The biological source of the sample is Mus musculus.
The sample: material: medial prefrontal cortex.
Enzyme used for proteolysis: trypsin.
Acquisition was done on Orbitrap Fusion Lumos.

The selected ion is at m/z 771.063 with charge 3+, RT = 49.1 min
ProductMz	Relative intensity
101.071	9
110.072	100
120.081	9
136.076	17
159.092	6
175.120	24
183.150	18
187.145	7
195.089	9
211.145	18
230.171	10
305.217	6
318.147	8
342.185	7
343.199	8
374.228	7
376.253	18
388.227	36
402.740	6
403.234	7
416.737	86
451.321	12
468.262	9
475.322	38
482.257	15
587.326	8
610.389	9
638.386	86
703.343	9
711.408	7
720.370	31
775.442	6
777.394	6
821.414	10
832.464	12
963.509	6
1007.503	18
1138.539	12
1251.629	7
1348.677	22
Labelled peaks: {"175.120": "y_1 +R", "403.234": "y_3 +LD", "720.370": "y_6 +PGY", "821.414": "y_7 +T", "1007.503": "y_8 +W", "1138.539": "y_9 +M", "1251.629": "y_10 +L", "1348.677": "y_11 +P", "376.253": "b_1 +(tmtpro)-A", "475.322": "b_2 +V", "638.386": "b_3 +Y", "775.442": "b_4 +H", "388.227": "b_4^2", "832.464": "b_5 +G", "416.737": "b_5^2", "963.509": "b_6 +M", "482.257": "b_6^2", "587.326": "b_8^2 +PL", "703.343": "y_6-17", "610.389": "a_3", "183.150": "internal-PL-28", "195.089": "internal-HG", "211.145": "internal-PL", "318.147": "internal-PGY", "342.185": "internal-MPL", "110.072": "imm(H)", "136.076": "imm(Y)", "159.092": "imm(W)", "305.217": "tag ion"}
Peptide: (tmtpro)-AVYHGMPLMWTPGYLDR - 99%
Modified residues: a TMTpro tag on the N-terminus | Formula: C101[13C]7H160N24[15N]2O26S2 | Intensity explained: 88% | Cleavages seen: 13 of 16 | Protein: Small ribosomal subunit protein mS27 (Mrps27, Q8BK72) | Protein positions: 242-258 | Organism: Mus musculus | Residues the ladder does not order: P12-Y14, L15-D16